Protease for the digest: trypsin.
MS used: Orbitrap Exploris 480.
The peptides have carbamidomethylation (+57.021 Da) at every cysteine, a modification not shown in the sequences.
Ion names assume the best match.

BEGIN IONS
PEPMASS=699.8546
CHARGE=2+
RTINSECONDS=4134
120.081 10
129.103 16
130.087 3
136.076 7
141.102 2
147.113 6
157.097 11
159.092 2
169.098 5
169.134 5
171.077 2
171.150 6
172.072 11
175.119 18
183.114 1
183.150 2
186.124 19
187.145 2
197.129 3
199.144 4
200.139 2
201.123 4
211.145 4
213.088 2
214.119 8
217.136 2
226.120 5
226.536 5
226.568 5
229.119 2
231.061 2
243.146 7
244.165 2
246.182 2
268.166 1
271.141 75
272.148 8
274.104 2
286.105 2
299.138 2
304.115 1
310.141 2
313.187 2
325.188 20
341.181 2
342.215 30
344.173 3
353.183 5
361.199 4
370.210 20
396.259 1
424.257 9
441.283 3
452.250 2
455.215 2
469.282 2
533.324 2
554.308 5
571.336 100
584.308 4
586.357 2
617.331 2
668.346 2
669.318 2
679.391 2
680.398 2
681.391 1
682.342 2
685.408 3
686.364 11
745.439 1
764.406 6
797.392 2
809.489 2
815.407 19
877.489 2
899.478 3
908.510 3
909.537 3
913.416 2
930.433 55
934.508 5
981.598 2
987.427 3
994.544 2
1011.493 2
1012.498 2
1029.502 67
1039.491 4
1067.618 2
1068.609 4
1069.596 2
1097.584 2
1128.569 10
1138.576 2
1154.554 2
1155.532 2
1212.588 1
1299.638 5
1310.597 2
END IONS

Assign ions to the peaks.
y1 +R = 175.119, y2 +W = 361.199, y4 +PL = 571.336, y5 +D = 686.364, y6 +E = 815.407, y7 +D = 930.433, y8 +V = 1029.502, y9 +V = 1128.569, y11 +GN = 1299.638, b2 +VG = 157.097, b3 +N = 271.141, b4 +V = 370.210, b5 +V = 469.282, b6 +D = 584.308, y2-NH3 = 344.173, y4-NH3 = 554.308, y5-H2O = 668.346, y6-H2O = 797.392, y7-NH3 = 913.416, y8-H2O = 1011.493, b4-NH3 = 353.183, b5-NH3 = 452.250, a2 = 129.103, a3 = 243.146, a4 = 342.215, a5 = 441.283, internal-VV-CO = 171.150, internal-GN = 172.072, internal-PL-CO = 183.150, internal-NV-CO = 186.124, internal-VV = 199.144, internal-PL = 211.145, internal-DP = 213.088, internal-NV = 214.119, internal-NVV = 313.187, internal-EDPL = 455.215, imm W = 159.092, y8-H2O+i = 1012.498

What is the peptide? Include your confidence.
1. VGNVVDEDPLWR - 0.99